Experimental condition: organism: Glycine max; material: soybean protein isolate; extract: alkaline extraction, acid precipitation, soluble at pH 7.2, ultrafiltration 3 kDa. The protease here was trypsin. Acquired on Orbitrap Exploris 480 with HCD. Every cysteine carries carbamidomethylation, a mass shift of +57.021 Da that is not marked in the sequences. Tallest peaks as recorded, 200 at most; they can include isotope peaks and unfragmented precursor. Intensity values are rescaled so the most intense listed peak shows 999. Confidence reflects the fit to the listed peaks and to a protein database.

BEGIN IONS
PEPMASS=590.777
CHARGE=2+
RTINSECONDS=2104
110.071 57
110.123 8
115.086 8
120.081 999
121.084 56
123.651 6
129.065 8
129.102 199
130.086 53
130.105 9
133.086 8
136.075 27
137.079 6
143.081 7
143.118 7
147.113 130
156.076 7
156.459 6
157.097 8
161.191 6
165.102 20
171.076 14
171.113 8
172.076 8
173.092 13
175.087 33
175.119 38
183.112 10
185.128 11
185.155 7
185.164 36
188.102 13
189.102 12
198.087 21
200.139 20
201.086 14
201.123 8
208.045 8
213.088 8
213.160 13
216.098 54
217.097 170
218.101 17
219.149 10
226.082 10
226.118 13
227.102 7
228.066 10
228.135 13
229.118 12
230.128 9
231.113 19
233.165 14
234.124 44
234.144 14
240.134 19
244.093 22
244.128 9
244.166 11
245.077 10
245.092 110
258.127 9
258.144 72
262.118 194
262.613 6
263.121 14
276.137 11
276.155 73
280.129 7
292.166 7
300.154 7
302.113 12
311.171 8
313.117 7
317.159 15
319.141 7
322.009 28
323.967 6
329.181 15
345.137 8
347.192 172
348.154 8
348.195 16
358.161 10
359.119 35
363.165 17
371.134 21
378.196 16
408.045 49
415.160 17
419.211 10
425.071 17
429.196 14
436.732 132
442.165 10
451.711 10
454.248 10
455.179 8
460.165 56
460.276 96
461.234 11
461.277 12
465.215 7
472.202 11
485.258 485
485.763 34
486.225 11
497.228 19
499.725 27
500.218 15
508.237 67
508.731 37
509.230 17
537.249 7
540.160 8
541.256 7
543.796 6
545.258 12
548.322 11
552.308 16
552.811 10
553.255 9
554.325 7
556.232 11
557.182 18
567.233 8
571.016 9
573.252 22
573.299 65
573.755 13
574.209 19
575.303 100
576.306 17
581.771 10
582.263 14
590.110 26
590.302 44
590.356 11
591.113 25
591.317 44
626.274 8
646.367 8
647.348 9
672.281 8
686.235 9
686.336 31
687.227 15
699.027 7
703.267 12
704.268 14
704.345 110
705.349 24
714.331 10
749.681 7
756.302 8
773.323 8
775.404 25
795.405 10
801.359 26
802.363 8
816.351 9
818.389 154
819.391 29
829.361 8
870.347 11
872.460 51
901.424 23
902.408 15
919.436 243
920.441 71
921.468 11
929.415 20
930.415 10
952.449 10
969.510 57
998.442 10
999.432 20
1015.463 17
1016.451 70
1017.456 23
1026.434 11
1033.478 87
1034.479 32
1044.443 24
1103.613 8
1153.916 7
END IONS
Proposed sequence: FNTNEDIAEK, 99%
PTMs: none | Theoretical neutral mass: 1179.5408 Da | Backbone bonds with an ion: 9 of 9 | From protein: Glycinin G4 (GY4, P02858) | Position in protein: 242-251 | Observed mass: 1179.539 Da | Order not shown by the fragments: none
Peak assignments: 120.081: imm(F); 121.084: imm(F) isotope; 129.102: y1-H2O; 130.086: y1-NH3; 130.105: y1-H2O isotope; 147.113: y1; 173.092: internal AE-CO; 185.128: internal IA; 188.102: internal NT-CO; 198.087: internal NT-H2O; 201.086: internal AE; 201.123: internal DI-CO; 216.098: internal NT; 226.082: internal NE-H2O; 229.118: internal DI; 234.124: a2; 244.093: internal NE; 245.077: internal ED; 245.092: b2-NH3; 258.144: y2-H2O; 262.118: b2; 263.121: b2 isotope; 276.155: y2; 300.154: internal DIA; 329.181: y3-H2O; 345.137: internal TNE; 347.192: y3; 348.195: y3 isotope; 358.161: internal EDI; 359.119: internal NED; 363.165: b3; 429.196: internal EDIA; 451.711: y8-NH3++; 460.165: internal TNED; 460.276: y4; 461.277: y4 isotope; 472.202: internal NEDI; 508.237: y9-H2O++; 508.731: y9-NH3++; 509.230: y9-NH3++ isotope; 575.303: y5; 576.306: y5 isotope; 581.771: p-H2O++; 582.263: p-NH3++; 686.336: y6-H2O; 703.267: b6-H2O; 704.345: y6; 705.349: y6 isotope; 801.359: y7-NH3; 802.363: y7-NH3 isotope; 816.351: b7-H2O; 818.389: y7; 819.391: y7 isotope; 901.424: y8-H2O; 902.408: y8-NH3; 919.436: y8; 920.441: y8 isotope; 1015.463: y9-H2O; 1033.478: y9; 1034.479: y9 isotope